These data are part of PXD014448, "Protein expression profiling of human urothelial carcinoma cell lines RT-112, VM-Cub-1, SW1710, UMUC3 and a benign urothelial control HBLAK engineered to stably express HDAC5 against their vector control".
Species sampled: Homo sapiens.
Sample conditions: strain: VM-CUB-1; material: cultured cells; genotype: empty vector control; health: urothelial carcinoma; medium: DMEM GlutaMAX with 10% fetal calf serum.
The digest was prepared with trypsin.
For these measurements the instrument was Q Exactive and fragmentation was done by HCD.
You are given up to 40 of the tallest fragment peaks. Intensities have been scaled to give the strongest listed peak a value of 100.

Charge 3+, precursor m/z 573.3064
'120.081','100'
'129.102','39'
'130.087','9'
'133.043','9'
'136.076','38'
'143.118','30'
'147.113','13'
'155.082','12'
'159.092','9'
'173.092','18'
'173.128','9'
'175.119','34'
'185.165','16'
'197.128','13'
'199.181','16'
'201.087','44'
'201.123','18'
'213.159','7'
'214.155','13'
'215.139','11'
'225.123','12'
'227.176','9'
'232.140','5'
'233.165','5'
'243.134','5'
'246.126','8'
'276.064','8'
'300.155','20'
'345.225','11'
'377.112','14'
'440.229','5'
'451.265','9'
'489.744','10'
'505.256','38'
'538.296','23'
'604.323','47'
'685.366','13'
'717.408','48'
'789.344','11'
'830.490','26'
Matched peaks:
175.119  y1
232.140  y2
345.225  y3
505.256  y4
604.323  y5
717.408  y6
830.490  y7
201.087  b2
300.155  b3
789.344  b7
173.092  a2
377.112  internal TC(cam)D
133.043  imm C(cam)
Peptide: AEVITC(cam)DVLLVC(cam)IGR
Match confidence: secure, 99%
Other candidates: none
Calculated mass: 1716.8903 Da; Matched intensity: 41%; Cleavages seen: 10 of 14; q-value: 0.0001; Protein match: Dihydrolipoyl dehydrogenase, mitochondrial (DLD, P09622); Position in protein: 301-315; Observed mass: 1716.897 Da; Residues whose order the peaks leave open: A1-E2, I4-D7